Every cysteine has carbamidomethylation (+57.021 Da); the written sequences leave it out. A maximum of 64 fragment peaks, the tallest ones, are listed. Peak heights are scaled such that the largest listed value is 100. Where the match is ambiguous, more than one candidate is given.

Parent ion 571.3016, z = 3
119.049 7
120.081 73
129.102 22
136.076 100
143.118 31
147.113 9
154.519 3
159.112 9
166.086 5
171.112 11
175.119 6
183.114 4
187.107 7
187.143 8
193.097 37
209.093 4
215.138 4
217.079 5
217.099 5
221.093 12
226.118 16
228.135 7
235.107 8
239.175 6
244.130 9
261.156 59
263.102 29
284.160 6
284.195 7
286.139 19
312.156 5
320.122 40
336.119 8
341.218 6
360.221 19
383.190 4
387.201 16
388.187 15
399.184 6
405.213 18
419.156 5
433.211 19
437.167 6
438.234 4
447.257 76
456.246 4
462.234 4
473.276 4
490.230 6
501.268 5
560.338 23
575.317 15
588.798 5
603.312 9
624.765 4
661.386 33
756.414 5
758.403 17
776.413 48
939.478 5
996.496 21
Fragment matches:
147.113: y1
261.156: y2
360.221: y3
447.257: y4
560.338: y5
661.386: y6
776.413: y7
939.478: y8
996.496: y9
263.102: b2
320.122: b3
433.211: b4
603.312: b6
129.102: y1-H2O
244.130: y2-NH3
758.403: y7-H2O
235.107: a2
405.213: a4
575.317: a6
143.118: GI-CO internal
159.112: SV-CO internal
171.112: GI internal
187.107: SV internal
187.143: TI-CO internal
193.097: GY-CO internal
215.138: TI internal
221.093: GY internal
228.135: GLG internal
284.195: GIL internal
286.139: DGI internal
336.119: GYD internal
341.218: GILG internal
437.167: GYDT internal
120.081: imm(F)
136.076: imm(Y)
Putative IDs:
- FDGILGLGYDTISVNK [near certain, 99%]
Modifications: none; Chemical formula: C78H122N18O25; Theoretical neutral mass: 1710.8829 Da; Error: +0.1 ppm; Bond coverage: 13 of 15; Protein match: Peptidase A1 domain-containing protein (BJF96_g4159, A0A2J8CLK8); Position in protein: 187-202; Protein's organism: Verticillium dahliae; Observed mass: 1710.883 Da; Residues the ladder does not order: F1-D2, L5-G6

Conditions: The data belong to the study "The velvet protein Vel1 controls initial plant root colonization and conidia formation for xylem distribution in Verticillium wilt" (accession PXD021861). Material from Verticillium dahliae JR2 was analysed. The sample: strain: JR2; material: mycelium; medium: potato dextrose medium; time: 72 h growth; extract: GFP-Trap affinity pull-down. The protease used was trypsin. Spectrometer: Q Exactive HF. Fragment peaks have been charge-reduced to 1+ wherever their charge could be determined.